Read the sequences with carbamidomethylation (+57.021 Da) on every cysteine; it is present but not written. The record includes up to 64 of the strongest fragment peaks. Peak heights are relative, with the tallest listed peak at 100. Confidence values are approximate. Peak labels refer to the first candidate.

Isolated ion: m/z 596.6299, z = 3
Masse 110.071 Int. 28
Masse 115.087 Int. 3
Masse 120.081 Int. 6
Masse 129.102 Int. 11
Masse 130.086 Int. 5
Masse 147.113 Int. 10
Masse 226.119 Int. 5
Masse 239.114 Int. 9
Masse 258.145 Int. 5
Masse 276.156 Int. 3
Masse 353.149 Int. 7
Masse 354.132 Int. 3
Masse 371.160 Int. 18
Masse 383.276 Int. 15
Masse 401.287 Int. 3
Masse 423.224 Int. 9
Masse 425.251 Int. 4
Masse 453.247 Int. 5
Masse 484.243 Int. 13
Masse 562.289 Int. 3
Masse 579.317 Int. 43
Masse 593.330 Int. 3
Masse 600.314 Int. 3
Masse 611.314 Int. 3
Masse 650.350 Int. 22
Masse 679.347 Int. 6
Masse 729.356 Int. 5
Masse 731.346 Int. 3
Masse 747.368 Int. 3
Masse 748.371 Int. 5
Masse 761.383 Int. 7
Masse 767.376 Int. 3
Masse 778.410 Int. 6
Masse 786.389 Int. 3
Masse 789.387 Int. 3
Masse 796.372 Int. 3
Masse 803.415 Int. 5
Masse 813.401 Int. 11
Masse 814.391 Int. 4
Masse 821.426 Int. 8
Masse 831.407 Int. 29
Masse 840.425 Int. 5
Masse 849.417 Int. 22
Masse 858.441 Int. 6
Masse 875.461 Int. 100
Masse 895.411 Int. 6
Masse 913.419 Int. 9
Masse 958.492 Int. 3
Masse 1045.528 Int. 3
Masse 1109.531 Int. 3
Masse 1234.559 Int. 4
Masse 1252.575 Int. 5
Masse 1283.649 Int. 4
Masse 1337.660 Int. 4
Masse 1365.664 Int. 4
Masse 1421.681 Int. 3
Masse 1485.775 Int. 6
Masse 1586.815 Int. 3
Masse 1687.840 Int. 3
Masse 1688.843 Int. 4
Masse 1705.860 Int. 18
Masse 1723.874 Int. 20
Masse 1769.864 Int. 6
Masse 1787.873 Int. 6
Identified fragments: 875.461 (y8) | 110.071 (imm H) | 650.350 (y6) | 849.417 (b8-CH4SO) | 129.102 (y1-H2O) | 147.113 (y1) | 913.419 (b8) | 239.114 (b2) | 423.224 (y3) | 761.383 (y7-NH3) | 778.410 (y7) | 858.441 (y8-NH3) | 1787.873 (p) | 895.411 (b8-H2O) | 120.081 (imm F) | 679.347 (b6) | 1485.775 (y14-CH4SO) | 258.145 (y2-H2O) | 130.086 (y1-NH3) | 453.247 (int(PQGGI)) | 226.119 (int(PQ)) | 748.371 (b7-H2O) | 1252.575 (b12) | 1365.664 (b13) | 1337.660 (a13) | 1234.559 (b12-H2O) | 276.156 (y2) | 1586.815 (y15-CH4SO) | 593.330 (y5) | 1421.681 (y13) | 1109.531 (y10) | 600.314 (int(PQGGIF)) | 1045.528 (y10-CH4SO)
Putative IDs:
- HTKPSQSM[+15.9949]PQGGIFEK | 99%
Molecular formula: C77H122N22O25S
Calculated mass: 1786.8672 Da
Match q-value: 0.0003
Residues the ladder does not order: H1-T2, P4-Q6, S7-M8

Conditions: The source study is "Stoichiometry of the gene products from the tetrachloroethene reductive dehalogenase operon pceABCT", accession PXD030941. The digest was prepared with trypsin. Acquisition was done on Orbitrap Exploris 480.